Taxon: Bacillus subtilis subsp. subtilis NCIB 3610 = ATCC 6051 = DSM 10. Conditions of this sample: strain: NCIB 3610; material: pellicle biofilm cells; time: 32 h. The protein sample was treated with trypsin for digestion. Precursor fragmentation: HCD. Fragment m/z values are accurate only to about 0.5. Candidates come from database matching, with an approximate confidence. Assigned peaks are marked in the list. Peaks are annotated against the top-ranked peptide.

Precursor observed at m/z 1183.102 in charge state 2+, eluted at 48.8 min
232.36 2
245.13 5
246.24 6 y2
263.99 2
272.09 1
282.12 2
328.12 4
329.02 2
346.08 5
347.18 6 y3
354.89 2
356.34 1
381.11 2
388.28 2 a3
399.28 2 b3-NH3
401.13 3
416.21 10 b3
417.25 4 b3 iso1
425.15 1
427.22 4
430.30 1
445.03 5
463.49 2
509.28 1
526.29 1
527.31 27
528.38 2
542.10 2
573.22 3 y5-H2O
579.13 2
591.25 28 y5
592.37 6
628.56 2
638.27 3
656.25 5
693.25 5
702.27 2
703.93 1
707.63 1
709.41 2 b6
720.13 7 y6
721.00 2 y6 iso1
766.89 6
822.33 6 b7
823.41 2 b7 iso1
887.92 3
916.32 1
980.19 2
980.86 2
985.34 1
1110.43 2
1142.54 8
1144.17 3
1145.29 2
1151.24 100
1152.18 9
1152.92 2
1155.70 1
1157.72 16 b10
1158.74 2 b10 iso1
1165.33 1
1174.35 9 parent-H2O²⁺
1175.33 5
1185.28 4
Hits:
1. C(cam)VRPPVIYGDVEFIEPM(ox)TVK - 0.99
Modifications: carbamidomethylation on C1 and oxidation on M17
Theoretical neutral mass: 2364.1858 Da
Intensity explained: 29%
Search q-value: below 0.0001
Source protein: 5-methyltetrahydropteroyltriglutamate--homocysteine methyltransferase (metE, P80877)
Location: 520-539
Observed mass: 2364.189 Da
Stretches of unproven order: C1-R3, P4-V6, Y8-D10, V11-I14, P16-M17, V19-K20